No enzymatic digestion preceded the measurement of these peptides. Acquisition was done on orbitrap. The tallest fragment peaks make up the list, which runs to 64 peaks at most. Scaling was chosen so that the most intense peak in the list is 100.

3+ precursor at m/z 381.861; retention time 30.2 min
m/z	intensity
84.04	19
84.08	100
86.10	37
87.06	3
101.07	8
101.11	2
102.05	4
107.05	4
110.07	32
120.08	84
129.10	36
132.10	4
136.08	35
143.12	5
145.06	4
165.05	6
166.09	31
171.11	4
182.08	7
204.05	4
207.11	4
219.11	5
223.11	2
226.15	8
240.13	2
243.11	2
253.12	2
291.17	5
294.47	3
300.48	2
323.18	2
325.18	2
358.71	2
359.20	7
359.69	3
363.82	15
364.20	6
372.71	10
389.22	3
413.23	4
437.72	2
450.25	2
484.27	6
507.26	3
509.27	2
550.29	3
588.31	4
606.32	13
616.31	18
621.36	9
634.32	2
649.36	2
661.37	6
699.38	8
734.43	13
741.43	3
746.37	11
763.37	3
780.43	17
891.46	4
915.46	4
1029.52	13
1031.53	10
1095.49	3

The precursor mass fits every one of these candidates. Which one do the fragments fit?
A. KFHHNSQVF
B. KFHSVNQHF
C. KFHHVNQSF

Selected: C, KFHHVNQSF. The counts of b and y ions that match are 3 for A, 2 for B and 7 for C.

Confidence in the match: very high
Assigned peaks:
Imm-Q-NH3 84.04
Imm-K-NH3 84.08
Imm-N 87.06
Imm-Q 101.07
a1 101.11
Imm-H 110.07
Imm-F 120.08
y1 166.09
y2 253.12
b5^2+ 325.18
b3 413.23
b7-NH3^2+ 437.72
b4 550.29
a5 621.36
b5 649.36
b6-NH3 746.37
b7 891.46